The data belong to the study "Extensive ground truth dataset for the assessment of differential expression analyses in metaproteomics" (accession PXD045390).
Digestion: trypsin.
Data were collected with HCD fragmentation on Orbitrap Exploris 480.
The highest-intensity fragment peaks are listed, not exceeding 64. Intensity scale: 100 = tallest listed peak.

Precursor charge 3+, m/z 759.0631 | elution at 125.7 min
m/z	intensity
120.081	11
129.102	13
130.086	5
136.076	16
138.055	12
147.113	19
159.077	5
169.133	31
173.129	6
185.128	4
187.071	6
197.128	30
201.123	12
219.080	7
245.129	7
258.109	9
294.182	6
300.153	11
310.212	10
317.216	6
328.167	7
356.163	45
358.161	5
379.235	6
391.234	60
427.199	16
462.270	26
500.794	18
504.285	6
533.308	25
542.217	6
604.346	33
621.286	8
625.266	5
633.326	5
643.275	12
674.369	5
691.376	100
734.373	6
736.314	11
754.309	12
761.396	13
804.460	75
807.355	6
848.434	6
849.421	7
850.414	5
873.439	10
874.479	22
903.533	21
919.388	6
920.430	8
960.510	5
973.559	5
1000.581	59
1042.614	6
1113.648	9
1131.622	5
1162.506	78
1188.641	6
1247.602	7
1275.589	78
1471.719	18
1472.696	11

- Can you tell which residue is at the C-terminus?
  Lysine, symbol K.

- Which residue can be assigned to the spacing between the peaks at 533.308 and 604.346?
  Here the gap is 71.038, a match for alanine (A) with its residue mass of 71.037.

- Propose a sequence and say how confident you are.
  (pyro)-QMLADTEFKDLPVLSAAAPFK
Estimated probability: 99%

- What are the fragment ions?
  120.081 [immonium F], 129.102 [y1-H2O], 130.086 [y1-NH3], 147.113 [y1], 159.077 [int SA], 169.133 [int PV-CO], 173.129 [int LS-CO], 185.128 [int LA], 187.071 [int AD], 197.128 [int PV], 201.123 [int LS], 245.129 [int ML], 294.182 [y2], 300.153 [int LAD], 310.212 [int LPV], 328.167 [a3], 356.163 [b3], 391.234 [y3], 427.199 [b4], 462.270 [y4], 500.794 [y10^2+], 533.308 [y5], 604.346 [y6], 625.266 [b6-H2O], 643.275 [b6], 691.376 [y7], 754.309 [b7-H2O], 804.460 [y8], 903.533 [y9], 919.388 [b8], 960.510 [y18^2+], 1000.581 [y10], 1162.506 [b10], 1247.602 [a11], 1275.589 [b11], 1471.719 [b13]

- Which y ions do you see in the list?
  y1, y2, y3, y4, y5, y6, y7, y8, y9, y10 and y18.

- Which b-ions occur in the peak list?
  b3, b4, b6, b8, b10, b11 and b13.